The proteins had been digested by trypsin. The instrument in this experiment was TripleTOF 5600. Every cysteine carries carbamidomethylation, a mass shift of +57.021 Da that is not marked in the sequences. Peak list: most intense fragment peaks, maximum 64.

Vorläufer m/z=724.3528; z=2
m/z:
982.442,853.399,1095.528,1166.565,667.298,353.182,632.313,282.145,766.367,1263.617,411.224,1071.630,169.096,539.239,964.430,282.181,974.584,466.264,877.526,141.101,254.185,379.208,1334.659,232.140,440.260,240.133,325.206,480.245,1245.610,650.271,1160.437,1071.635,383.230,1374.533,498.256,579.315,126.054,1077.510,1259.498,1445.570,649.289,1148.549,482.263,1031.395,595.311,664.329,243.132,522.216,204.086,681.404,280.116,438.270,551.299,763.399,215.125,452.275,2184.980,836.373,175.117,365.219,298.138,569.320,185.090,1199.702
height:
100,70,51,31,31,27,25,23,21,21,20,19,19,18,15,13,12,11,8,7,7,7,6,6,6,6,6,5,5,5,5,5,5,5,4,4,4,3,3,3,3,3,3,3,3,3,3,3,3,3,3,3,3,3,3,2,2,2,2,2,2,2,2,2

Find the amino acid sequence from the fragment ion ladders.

Taking the precursor at m/z 724.3528 with its charge of 2+, we get a neutral mass of 1446.691 Da.

We read the y series from the C-terminus, starting from water plus a proton (19.018):
y1 175.117: +156.099 = R
y2 232.140: +57.023 = G
y3 379.208: +147.068 = F
y4 539.239: +160.031 = C(+57.02)
y5 667.298: +128.059 = Q
y6 766.367: +99.069 = V
y7 853.399: +87.032 = S
y8 982.442: +129.043 = E
y9 1095.528: +113.086 = L/I
y10 1166.565: +71.037 = A
y11 1263.617: +97.052 = P
y12 1334.659: +71.042 = A
Step from the final y ion to the whole peptide (MH+): 113.04 = A with the terminal +42.01

b series read N-terminus first; origin at a proton (1.007):
b2 185.090: +184.083 = a mass that would fit P + S
b3 282.145: +97.055 = P
b4 353.182: +71.037 = A
b5 466.264: +113.082 = L/I
b6 595.311: +129.047 = E

Sequence matched: (ac)-AAPAIESVQCFGR (theoretical mass 1446.693 Da). Telling L from I takes more than these masses.

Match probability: 99%
Peak annotations: 141.10 -> AP-CO internal, 169.10 -> AP internal, 175.12 -> y1, 185.09 -> b2, 232.14 -> y2, 240.13 -> APA internal, 282.15 -> b3, 282.18 -> PAI internal, 353.18 -> b4, 379.21 -> y3, 411.22 -> PAIE internal, 438.27 -> a5, 466.26 -> b5, 498.26 -> PAIES internal, 522.22 -> y4-NH3, 539.24 -> y4, 595.31 -> b6, 632.31 -> y11 2+, 650.27 -> y5-NH3, 664.33 -> b7-H2O, 667.30 -> y5, 763.40 -> b8-H2O, 766.37 -> y6, 836.37 -> y7-NH3, 853.40 -> y7, 964.43 -> y8-H2O, 982.44 -> y8, 1077.51 -> y9-H2O, 1095.53 -> y9, 1148.55 -> y10-H2O, 1166.57 -> y10, 1245.61 -> y11-H2O, 1263.62 -> y11, 1334.66 -> y12